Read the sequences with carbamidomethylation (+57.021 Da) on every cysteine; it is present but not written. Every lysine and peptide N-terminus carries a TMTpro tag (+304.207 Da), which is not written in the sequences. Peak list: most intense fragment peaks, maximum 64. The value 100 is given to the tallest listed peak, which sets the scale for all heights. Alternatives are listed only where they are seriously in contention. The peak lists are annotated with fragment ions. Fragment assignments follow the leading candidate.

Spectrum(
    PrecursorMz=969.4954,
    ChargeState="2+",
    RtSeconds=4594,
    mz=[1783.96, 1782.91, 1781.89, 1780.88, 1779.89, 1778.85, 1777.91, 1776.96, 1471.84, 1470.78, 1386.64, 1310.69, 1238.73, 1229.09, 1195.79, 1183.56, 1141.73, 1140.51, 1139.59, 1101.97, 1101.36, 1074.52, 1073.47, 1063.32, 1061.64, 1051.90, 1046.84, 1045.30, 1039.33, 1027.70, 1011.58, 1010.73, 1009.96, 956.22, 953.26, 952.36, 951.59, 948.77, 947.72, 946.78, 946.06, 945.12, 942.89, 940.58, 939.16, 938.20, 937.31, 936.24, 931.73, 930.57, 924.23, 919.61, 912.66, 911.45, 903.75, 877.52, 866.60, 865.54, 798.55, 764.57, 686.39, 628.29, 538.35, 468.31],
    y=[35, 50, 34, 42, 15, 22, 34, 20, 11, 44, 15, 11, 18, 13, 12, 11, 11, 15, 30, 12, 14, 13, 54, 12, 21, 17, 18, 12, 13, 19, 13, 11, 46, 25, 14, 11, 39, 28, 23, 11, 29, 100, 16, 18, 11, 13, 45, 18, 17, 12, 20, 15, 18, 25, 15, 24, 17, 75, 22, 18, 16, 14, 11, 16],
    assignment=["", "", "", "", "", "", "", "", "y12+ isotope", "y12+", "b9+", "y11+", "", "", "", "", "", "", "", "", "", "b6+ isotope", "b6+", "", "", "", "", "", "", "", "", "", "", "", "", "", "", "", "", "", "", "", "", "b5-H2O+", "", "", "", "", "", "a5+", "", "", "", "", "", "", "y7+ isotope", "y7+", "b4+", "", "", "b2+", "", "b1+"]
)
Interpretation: YCGLCDSIITIYR
Conf.: 90%
Formula: C79[13C]7H137N19[15N]2O25S2
Precursor error: +2.6 ppm
Explained intensity: 22%
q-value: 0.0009
Protein match: Mitochondrial carrier homolog 2 (MTCH2, Q9Y6C9)
Protein positions: 159-171
Organism: Homo sapiens
Observed mass: 1936.976 Da
Order not fixed by the main ion series: G3-L4, C5-D6, S7-I9, T10-R13

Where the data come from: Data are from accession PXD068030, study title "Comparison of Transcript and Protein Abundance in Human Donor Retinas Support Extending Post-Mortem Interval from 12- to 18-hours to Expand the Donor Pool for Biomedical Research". Sample: Homo sapiens. The protease used was trypsin. Mass spectrometer Orbitrap Eclipse, fragmentation CID. Fragment tolerance: 0.5 m/z.